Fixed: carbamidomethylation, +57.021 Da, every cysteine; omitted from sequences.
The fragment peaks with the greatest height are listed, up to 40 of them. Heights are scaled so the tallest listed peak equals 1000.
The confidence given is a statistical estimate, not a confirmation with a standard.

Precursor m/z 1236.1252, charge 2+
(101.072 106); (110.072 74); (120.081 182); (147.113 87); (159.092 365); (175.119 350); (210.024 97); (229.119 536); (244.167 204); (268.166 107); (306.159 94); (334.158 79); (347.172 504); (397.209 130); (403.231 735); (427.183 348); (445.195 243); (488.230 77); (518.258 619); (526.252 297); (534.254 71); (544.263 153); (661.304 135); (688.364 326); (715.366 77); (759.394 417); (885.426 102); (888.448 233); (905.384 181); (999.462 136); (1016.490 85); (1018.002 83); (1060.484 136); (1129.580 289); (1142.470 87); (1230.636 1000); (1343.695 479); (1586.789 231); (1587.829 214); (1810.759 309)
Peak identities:
y1 +R: 175.119
y3 +LD: 403.231
y4 +N[+0.9840]: 518.258
y6 +GI: 688.364
y7 +A: 759.394
y8 +E: 888.448
y9 +Q: 1016.490
y10 +L: 1129.580
y11 +T: 1230.636
y12 +I: 1343.695
y14 +GW: 1586.789
b2 +VE: 229.119
b4 +ES: 445.195
b5 +V: 544.263
b8 +VNQ: 885.426
y9-NH3: 999.462
b4-H2O: 427.183
b5-H2O: 526.252
Q immonium: 101.072
W immonium: 159.092
Ranking:
  VEESVVNQGWITLQEAGIN[+0.9840]LDR (99%)
Modified residues: deamidation on N19 | Elemental formula: C107H171N29O38 | Calculated mass: 2470.2340 Da | Precursor mass error: +0.8 ppm | Intensity explained: 71% | Measured neutral mass: 2470.236 Da | Order taken from the database: V1-E2, E3-S4, V6-Q8, G9-W10, G17-I18, L20-D21

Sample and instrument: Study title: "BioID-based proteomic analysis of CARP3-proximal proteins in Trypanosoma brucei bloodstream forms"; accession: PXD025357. The sample is from Trypanosoma brucei. Experimental condition: material: cells; time: bloodstream form. Proteolysis was carried out with trypsin. What were the spectra measured on? Q Exactive. Processing: isotope clusters collapsed and converted to charge 1; other peaks left as measured.